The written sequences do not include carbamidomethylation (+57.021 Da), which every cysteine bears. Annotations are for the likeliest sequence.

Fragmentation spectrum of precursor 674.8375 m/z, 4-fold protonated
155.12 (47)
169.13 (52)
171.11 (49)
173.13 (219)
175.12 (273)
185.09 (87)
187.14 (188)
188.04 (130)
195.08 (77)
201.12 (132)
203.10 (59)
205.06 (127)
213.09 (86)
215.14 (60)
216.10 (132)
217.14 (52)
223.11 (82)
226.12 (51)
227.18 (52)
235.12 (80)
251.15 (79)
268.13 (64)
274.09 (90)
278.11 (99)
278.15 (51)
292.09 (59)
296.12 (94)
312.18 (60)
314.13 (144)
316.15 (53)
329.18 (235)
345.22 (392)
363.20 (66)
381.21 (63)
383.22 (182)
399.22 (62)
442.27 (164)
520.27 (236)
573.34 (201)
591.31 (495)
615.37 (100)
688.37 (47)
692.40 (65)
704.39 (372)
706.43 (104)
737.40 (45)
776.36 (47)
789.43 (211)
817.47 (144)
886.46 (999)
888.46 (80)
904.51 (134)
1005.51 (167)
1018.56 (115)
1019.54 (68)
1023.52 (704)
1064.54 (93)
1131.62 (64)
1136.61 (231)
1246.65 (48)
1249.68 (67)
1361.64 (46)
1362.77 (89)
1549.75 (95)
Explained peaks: 175.12 = y1 +R, 312.18 = y2 +H, 383.22 = y3 +A, 520.27 = y4 +H, 591.31 = y5 +A, 704.39 = y6 +I, 817.47 = y7 +L, 904.51 = y8 +S, 1018.56 = y9 +N, 1131.62 = y10 +L, 1246.65 = y11 +D, 1549.75 = y14 +STD, 205.06 = b2 +GM(+15.99), 292.09 = b3 +S, 274.09 = b3-18, 316.15 = ISD internal
Peptide: GM(+15.99)SISDLADKLSTDDLNSLIAHAHR - high
PTMs: oxidation on M2
Monoisotopic mass: 2695.3235 Da
Precursor error: -1.0 ppm
Bond coverage: 14 of 24
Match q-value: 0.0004
Protein: MICOS complex subunit MIC60 (Immt, A0A9J7GG24)
Location: 381-405
Protein's organism: Cricetulus griseus

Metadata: The sample was sourced from Cricetulus griseus. The study asks why mutant Chinese hamster ovary cells (CHO-MG) take up less polyamine and resist the polyamine synthesis inhibitor MGBG. Label-free membrane proteomics compared four biological replicates each of wild-type CHO and CHO-MG cells, alongside genome sequencing and knockdown or complementation of ATP13A3. Enzyme used for proteolysis: trypsin. MS used: Q Exactive HF. The software merged each recognised isotope cluster into one peak at charge 1.